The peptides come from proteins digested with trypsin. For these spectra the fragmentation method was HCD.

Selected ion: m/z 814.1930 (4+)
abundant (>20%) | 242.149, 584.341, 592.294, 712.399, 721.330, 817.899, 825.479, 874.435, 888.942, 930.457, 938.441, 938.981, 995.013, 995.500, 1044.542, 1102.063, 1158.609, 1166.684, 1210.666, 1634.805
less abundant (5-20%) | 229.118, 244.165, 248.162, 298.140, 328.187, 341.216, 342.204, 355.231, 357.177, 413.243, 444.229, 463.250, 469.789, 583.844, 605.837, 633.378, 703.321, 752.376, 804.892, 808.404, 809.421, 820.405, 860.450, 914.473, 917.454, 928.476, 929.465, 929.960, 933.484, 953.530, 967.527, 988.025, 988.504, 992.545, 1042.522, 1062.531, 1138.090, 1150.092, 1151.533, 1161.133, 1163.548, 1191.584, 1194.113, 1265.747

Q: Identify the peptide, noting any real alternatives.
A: KALEAAQIIIDVLQLPMSKEELVEESQTK (prob. 0.99)

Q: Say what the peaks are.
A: 248.162 -> y(2) +TK, 463.250 -> y(4) +SQ, 592.294 -> y(5) +E, 721.330 -> y(6) +E, 820.405 -> y(7) +V, 933.484 -> y(8) +L, 1062.531 -> y(9) +E, 1191.584 -> y(10) +E, 1634.805 -> y(14), 817.899 -> y(14)^2, 874.435 -> y(15)^2 +L, 995.013 -> y(17)^2 +LQ, 1044.542 -> y(18)^2 +V, 1102.063 -> y(19)^2 +D, 1158.609 -> y(20)^2 +I, 584.341 -> b(6), 712.399 -> b(7) +Q, 825.479 -> b(8) +I, 413.243 -> b(8)^2, 469.789 -> b(9)^2 +I, 1166.684 -> b(11) +ID, 583.844 -> b(11)^2, 1265.747 -> b(12) +V, 633.378 -> b(12)^2, 1161.133 -> b(21)^2, 703.321 -> y(6)-H2O, 929.465 -> y(16)-H2O^2, 929.960 -> y(16)-NH3^2, 1150.092 -> y(20)-NH3^2, 229.118 -> internal-ID, 242.149 -> internal-QI, 328.187 -> internal-IDV, 341.216 -> internal-VLQ, 342.204 -> internal-IID, 355.231 -> internal-QII, 444.229 -> internal-PMSK, 930.457 -> y(16)-NH3^2 iso1

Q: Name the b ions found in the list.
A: b6, b7, b8, b9, b11, b12 and b21.

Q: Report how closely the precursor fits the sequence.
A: The calculated m/z comes out at 814.1955, for an error of -3.0 ppm.

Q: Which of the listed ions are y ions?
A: y2, y4, y5, y6, y7, y8, y9, y10, y14, y15, y17, y18, y19 and y20.

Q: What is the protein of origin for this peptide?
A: Pseudouridine-5'-phosphatase (PUDP, Q08623), residues 53 to 81.